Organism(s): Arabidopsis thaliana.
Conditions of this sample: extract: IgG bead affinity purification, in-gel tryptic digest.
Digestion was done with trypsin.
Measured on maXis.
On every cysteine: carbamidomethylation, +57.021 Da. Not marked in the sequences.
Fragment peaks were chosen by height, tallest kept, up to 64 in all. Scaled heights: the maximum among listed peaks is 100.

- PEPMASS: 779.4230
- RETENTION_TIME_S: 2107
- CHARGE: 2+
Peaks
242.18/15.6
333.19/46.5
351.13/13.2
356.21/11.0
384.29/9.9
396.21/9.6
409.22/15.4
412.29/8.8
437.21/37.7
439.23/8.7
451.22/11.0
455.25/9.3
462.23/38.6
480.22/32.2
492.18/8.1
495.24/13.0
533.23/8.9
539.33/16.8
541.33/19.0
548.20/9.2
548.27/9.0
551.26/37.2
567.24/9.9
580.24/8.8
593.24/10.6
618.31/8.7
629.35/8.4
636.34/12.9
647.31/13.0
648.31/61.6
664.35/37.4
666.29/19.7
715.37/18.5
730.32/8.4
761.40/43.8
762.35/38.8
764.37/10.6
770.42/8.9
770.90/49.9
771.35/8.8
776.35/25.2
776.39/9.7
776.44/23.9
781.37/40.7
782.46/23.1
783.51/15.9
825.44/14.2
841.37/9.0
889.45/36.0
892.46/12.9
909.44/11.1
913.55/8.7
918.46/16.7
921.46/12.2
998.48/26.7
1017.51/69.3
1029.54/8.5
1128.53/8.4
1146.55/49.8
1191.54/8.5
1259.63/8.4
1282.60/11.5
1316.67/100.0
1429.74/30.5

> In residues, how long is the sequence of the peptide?
13 amino acid residues.

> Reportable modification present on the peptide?
No, none to report.

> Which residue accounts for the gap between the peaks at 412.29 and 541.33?
The gap is 129.04, which matches glutamate (E), residue mass 129.04.

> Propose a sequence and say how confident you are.
  KLGIEQQLWEASR (confidence 99%)

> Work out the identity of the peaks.
242.18 -> b(2) | 333.19 -> y(3) | 384.29 -> a(4) | 412.29 -> b(4) | 462.23 -> y(4) | 541.33 -> b(5) | 648.31 -> y(5) | 715.37 -> y(12)^2+ | 761.40 -> y(6) | 770.42 -> parent-H2O^2+ | 770.90 -> parent-NH3^2+ | 889.45 -> y(7) | 1017.51 -> y(8) | 1128.53 -> y(9)-H2O | 1146.55 -> y(9) | 1259.63 -> y(10) | 1316.67 -> y(11) | 1429.74 -> y(12)

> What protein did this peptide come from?
Coiled-coil domain-containing protein SCD2 (SCD2, Q8RWD5), residues 545 to 557; the same sequence is also encoded elsewhere (other genes: 2).

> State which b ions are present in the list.
b2, b4 and b5.